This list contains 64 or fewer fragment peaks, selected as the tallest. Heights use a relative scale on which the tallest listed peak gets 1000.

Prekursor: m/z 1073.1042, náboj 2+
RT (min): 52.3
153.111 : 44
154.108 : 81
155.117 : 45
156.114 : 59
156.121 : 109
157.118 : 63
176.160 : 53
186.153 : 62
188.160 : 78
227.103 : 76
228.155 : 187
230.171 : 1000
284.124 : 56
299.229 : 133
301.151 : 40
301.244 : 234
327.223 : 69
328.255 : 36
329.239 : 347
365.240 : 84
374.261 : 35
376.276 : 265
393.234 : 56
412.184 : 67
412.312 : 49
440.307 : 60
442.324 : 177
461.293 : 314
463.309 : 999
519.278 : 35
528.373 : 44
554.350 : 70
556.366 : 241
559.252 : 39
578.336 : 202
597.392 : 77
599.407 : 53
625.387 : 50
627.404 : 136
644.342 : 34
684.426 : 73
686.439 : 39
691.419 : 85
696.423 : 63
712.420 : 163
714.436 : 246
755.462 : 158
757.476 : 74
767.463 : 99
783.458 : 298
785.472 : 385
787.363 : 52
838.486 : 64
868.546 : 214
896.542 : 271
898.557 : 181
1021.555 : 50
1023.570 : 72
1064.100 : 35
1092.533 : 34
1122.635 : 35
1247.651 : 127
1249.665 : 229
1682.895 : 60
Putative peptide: (+229.16)-VLNASAIPE(-18.01)GQYIDSK(+229.16)
Chance of being right: 40%
Next best: nothing close
Neutral mass: 2144.194 Da
Explained peaks:
153.111 : 44 n/a
154.108 : 81 n/a
155.117 : 45 n/a
156.114 : 59 n/a
156.121 : 109 n/a
157.118 : 63 n/a
176.160 : 53 n/a
186.153 : 62 n/a
188.160 : 78 n/a
227.103 : 76 n/a
228.155 : 187 n/a
230.171 : 1000 intact tag
284.124 : 56 n/a
299.229 : 133 n/a
301.151 : 40 n/a
301.244 : 234 a1
327.223 : 69 n/a
328.255 : 36 n/a
329.239 : 347 b1
365.240 : 84 n/a
374.261 : 35 n/a
376.276 : 265 y1
393.234 : 56 n/a
412.184 : 67 n/a
412.312 : 49 n/a
440.307 : 60 n/a
442.324 : 177 b2
461.293 : 314 n/a
463.309 : 999 y2
519.278 : 35 n/a
528.373 : 44 a3
554.350 : 70 n/a
556.366 : 241 b3
559.252 : 39 n/a
578.336 : 202 y3
597.392 : 77 n/a
599.407 : 53 a4
625.387 : 50 n/a
627.404 : 136 b4
644.342 : 34 n/a
684.426 : 73 n/a
686.439 : 39 a5
691.419 : 85 y4
696.423 : 63 b5-H2O
712.420 : 163 n/a
714.436 : 246 b5
755.462 : 158 n/a
757.476 : 74 a6
767.463 : 99 b6-H2O
783.458 : 298 n/a
785.472 : 385 b6
787.363 : 52 n/a
838.486 : 64 n/a
868.546 : 214 n/a
896.542 : 271 n/a
898.557 : 181 b7
1021.555 : 50 y7-H2O
1023.570 : 72 n/a
1064.100 : 35 p-H2O++
1092.533 : 34 n/a
1122.635 : 35 n/a
1247.651 : 127 y9
1249.665 : 229 n/a
1682.895 : 60 b14

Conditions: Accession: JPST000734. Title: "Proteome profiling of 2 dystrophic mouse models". This sample is of Mus musculus origin. Experimental condition: strain: C57BL/6 background; material: tibialis anterior muscle; health: mixed: healthy and Duchenne muscular dystrophy models; multiplexed genotypes: wild type, mdx, mdx52 (3 mice each); fraction: IEF fraction 43. Protease used: trypsin. Setup: Q Exactive, HCD.